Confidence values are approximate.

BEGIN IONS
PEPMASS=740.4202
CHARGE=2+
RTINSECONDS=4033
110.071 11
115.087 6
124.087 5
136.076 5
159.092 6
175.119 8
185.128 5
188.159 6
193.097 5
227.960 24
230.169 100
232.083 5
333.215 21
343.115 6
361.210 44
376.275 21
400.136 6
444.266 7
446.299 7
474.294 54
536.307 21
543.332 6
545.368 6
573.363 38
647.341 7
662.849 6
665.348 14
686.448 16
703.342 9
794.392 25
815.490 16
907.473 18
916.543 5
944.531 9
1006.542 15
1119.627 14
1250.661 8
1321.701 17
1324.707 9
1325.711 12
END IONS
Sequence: [+229.1629]-MLVIEEC[+57.0215]K[+229.1629] [0.99]
PTMs: a TMT 6/10/11-plex tag on the N-terminus, carbamidomethylation on C7 and a TMT 6/10/11-plex tag on K8 | Molecular formula: C59[13C]8H116N12[15N]2O18S2 | Calculated monoisotopic mass: 1478.8243 Da | Error: +1.1 ppm | Backbone bonds with an ion: 7 of 7 | Neutral mass: 1478.826 Da | Residues the ladder does not order: none
Annotated peaks: 230.169 -> intact tag | 333.215 -> a1 | 361.210 -> b1 | 376.275 -> y1 | 446.299 -> a2 | 474.294 -> b2 | 536.307 -> y2 | 545.368 -> a3 | 573.363 -> b3 | 647.341 -> y3-H2O | 665.348 -> y3 | 686.448 -> b4 | 794.392 -> y4 | 815.490 -> b5 | 907.473 -> y5 | 944.531 -> b6 | 1006.542 -> y6 | 1119.627 -> y7

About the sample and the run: The sample was sourced from Drosophila melanogaster. Sample details: material: embryos; time: 18-24 h after egg laying; extract: anti-HA immunoprecipitation; mixed conditions: BRWD3-HA IP and Oregon-R control IP, 3 replicates each. Proteins were digested with trypsin. Measured on Orbitrap Fusion (HCD).